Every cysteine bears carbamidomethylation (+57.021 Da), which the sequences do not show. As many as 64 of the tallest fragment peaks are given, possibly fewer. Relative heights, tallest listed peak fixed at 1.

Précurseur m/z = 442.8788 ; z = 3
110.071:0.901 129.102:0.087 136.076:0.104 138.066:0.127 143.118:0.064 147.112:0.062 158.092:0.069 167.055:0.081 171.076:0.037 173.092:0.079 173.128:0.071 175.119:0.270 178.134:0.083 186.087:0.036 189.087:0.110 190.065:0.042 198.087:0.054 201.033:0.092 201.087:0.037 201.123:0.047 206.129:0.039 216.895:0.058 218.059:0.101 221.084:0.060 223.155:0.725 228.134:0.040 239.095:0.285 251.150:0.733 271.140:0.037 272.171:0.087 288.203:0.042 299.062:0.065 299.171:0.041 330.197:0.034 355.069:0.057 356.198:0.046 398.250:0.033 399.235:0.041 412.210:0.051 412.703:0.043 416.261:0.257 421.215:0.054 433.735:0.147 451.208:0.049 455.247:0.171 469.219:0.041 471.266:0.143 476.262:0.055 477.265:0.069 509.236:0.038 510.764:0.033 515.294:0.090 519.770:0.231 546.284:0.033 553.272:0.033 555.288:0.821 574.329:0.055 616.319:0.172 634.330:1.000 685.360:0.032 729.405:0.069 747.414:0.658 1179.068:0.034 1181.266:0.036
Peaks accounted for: 175.119 y1 +R, 553.272 y5, 455.247 y8++ +SLR, 519.770 y9++ +E, 555.288 y10++ +A, 218.059 b2 +GC, 158.092 y1-NH3, 510.764 y9-H2O++, 546.284 y10-H2O++, 190.065 a2, 136.076 imm Y
Peptide: GCAESLRSYGAR
Estimated confidence: 90%
Also possible: -
PTMs: only the fixed ones
Molecular formula: C53H87N19O19S
Precursor mass error: -0.0 ppm
Explained intensity: 20%
Protein match: adenosylhomocysteinase (A0A0F7SM14)
Position in protein: 50-61
Precursor neutral mass: 1325.615 Da
Order taken from the database: G1-C2, S5-R7, S8-A11

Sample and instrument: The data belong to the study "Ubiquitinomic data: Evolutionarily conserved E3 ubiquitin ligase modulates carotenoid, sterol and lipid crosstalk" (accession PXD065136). This one is from Phaffia rhodozyma. Sample details: strain: CBS 6938; material: cells; time: 12 h culture; extract: K-ε-GG ubiquitin remnant peptide enrichment. Cleavage enzyme: trypsin. Instrument used: Q Exactive HF-X. Fragmentation used: HCD.